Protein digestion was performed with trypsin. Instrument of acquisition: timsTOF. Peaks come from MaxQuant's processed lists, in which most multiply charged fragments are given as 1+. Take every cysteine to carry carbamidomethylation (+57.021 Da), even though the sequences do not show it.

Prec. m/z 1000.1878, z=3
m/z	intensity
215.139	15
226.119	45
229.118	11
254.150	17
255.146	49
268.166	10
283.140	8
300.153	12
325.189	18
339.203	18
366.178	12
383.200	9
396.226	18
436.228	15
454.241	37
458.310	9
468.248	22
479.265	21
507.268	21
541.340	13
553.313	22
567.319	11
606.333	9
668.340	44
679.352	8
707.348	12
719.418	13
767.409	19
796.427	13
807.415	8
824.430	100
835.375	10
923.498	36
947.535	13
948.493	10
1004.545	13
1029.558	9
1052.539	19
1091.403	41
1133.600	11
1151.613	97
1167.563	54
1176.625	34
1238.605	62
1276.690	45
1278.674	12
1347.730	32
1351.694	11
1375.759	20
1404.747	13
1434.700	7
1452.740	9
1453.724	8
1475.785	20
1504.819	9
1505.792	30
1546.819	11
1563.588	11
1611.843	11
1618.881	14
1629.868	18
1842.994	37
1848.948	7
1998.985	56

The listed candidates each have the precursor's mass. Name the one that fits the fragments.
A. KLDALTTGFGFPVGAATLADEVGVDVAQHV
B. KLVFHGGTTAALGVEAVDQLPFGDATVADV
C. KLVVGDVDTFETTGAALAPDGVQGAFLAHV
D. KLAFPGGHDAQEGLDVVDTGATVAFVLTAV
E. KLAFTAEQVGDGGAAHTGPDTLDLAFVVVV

A, namely KLDALTTGFGFPVGAATLADEVGVDVAQHV. Matched b and y fragment ions: 21 for A, 1 for B, 3 for C, 1 for D and 0 for E.

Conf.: confident, 99%
Matched peaks:
824.430	y_8
1151.613	b_11
1238.605	y_12
1167.563	y_11
255.146	y_2
668.340	y_6
454.241	y_4
923.498	y_9
1347.730	b_13
1505.792	y_15-H2O
553.313	y_5
1475.785	b_15
1052.539	y_10
767.409	y_7
339.203	b_3-H2O
1629.868	b_17-H2O
325.189	internal-PVGA
396.226	internal-PVGAA
254.150	internal-PVG
215.139	internal-LT
436.228	y_4-H2O
1404.747	b_14
541.340	b_5
1004.545	b_10
947.535	b_9
300.153	internal-LDA
366.178	y_3-NH3
1133.600	b_11-H2O
1546.819	b_16
229.118	internal-LD
1351.694	y_13
383.200	y_3
1452.740	y_14
807.415	y_8-NH3
1453.724	y_14 M+1
1434.700	y_14-H2O